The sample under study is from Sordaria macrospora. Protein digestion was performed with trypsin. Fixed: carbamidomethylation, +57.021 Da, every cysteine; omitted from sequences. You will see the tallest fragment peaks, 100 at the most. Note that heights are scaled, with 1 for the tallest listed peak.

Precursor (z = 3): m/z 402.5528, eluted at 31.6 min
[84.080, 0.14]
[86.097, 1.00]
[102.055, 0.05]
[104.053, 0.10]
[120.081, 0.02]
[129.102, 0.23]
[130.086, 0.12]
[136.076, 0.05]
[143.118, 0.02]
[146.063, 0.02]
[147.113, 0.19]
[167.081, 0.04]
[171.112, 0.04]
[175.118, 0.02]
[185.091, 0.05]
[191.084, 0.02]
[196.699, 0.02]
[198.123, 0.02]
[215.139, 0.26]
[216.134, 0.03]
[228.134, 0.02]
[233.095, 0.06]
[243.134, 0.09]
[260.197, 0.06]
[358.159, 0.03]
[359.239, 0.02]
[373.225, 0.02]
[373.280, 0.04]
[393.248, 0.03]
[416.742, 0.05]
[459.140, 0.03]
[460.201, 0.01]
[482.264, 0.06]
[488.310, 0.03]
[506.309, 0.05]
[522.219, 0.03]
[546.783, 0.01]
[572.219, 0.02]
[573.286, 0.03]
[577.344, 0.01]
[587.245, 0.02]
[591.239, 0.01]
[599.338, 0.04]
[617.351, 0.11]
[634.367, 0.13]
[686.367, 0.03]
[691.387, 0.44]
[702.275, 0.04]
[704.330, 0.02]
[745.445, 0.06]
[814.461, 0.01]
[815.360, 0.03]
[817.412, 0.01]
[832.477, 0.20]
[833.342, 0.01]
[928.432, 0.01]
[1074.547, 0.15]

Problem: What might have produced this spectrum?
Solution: LEMSKEDLLK
Confidence: 99%
Close rivals: n/a

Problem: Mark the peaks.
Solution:
84.080 immonium K-NH3
86.097 immonium L/I
102.055 immonium E
104.053 immonium M
129.102 y1-H2O
130.086 y1-NH3
147.113 y1
198.123 internal-SK-H2O
215.139 a2
216.134 internal-SK
243.134 b2
260.197 y2
358.159 internal-EDL
373.225 y6++
373.280 y3
416.742 y7++
460.201 internal-SKED
482.264 y8++
488.310 y4
546.783 y9++
599.338 y5-H2O
617.351 y5
745.445 y6
814.461 y7-H2O
815.360 b7-H2O
832.477 y7
1074.547 y9-H2O
Probable second peptide in the scan: IGGAFLAR (2+), giving b2 171.112, y1 175.118, b3 228.134, y3 359.239, y4 506.309, y5 577.344, y6 634.367, y7 691.387